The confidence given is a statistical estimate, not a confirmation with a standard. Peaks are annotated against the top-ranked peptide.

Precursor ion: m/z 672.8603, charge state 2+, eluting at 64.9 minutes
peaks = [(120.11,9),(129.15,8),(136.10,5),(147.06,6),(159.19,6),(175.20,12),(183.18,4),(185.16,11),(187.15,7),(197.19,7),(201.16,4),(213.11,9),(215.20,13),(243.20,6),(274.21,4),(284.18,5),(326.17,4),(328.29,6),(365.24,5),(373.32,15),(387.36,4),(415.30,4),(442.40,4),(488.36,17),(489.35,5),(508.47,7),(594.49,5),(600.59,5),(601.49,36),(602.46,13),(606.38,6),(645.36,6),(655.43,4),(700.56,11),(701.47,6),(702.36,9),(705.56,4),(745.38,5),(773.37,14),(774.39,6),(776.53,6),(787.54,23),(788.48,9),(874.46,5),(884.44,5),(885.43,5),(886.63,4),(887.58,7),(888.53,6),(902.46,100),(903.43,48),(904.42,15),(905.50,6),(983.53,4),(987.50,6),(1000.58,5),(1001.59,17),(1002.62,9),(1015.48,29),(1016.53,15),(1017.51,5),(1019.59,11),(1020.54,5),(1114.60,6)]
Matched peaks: F immonium (120.11), y1-18 (129.15), y1 (147.06), a2 (185.16), y2-17 (201.16), b2 (213.11), b3 (326.17), y3 (365.24), y6 (606.38), y7 (705.56), y8 (776.53), y9-18 (887.58), y10-18 (1001.59), y10-18 M+1 (1002.62), y10 (1019.59), y10 M+1 (1020.54), y11-18 (1114.60)
Sequence: DPINEAVAGIFAK, probability 90%
Mods: none
Mass error: -1.8 ppm
Intensity explained: 19%
Bond coverage: 7 of 12
Measured neutral mass: 1343.706 Da
Residues whose order the peaks leave open: D1-P2, N4-E5, A8-I10, F11-A12

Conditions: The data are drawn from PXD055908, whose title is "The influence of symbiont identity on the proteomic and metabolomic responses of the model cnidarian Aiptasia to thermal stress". The sample was obtained from Exaiptasia diaphana. Recorded for this sample: material: host tissue fraction (symbionts removed). Digestion: trypsin. Note that the data were acquired on Orbitrap Fusion Lumos with HCD fragmentation. Fragment masses are of low resolution, good to about 0.5 m/z.